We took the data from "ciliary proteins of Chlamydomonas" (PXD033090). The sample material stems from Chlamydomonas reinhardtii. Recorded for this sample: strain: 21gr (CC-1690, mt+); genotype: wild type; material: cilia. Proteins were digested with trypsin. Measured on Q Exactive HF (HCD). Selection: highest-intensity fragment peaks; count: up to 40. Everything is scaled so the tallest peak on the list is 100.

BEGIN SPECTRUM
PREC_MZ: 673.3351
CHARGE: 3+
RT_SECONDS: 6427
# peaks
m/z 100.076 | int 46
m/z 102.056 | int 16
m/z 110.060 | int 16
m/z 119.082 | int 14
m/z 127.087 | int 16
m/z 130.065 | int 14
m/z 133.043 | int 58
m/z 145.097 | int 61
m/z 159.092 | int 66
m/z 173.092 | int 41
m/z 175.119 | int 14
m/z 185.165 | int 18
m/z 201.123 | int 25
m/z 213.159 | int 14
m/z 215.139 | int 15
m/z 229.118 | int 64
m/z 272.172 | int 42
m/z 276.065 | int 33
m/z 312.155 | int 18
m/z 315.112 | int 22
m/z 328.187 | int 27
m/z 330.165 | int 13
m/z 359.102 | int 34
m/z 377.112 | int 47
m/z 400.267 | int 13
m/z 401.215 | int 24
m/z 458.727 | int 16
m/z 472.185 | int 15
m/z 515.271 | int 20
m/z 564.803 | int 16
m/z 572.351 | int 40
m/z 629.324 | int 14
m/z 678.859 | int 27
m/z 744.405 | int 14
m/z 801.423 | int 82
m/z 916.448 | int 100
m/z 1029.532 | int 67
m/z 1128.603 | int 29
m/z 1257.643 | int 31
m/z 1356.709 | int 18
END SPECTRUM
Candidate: ATC(+57.02)DTIVEVLN(+0.98)GGDATKPR
Match confidence: 0.99
PTMs: carbamidomethylation on C3 and deamidation on N11
Chemical formula: C83H140N24O32S
Mass error: +2.4 ppm
Share of listed intensity explained: 85%
Backbone bonds with an ion: 12 of 18
Stretches of unproven order: A1-T2, C3-I6, G13-D14, A15-T16
Fragment annotation: {"175.119": "y1+", "272.172": "y2+", "400.267": "y3+", "572.351": "y5+", "744.405": "y7+", "801.423": "y8+", "401.215": "y8++", "916.448": "y9+", "458.727": "y9++", "1029.532": "y10+", "515.271": "y10++", "1128.603": "y11+", "564.803": "y11++", "1257.643": "y12+", "629.324": "y12++", "1356.709": "y13+", "678.859": "y13++", "173.092": "b2+", "315.112": "b3-H2O+", "145.097": "a2+", "185.165": "internal IV-CO", "201.123": "internal VE-CO", "213.159": "internal IV", "215.139": "internal TI", "229.118": "internal VE", "276.065": "internal C(+57.02)D", "312.155": "internal DTI-H2O", "328.187": "internal VEV", "330.165": "internal DTI", "359.102": "internal TC(+57.02)D-H2O", "377.112": "internal TC(+57.02)D", "102.056": "immonium E", "133.043": "immonium C(cam)"}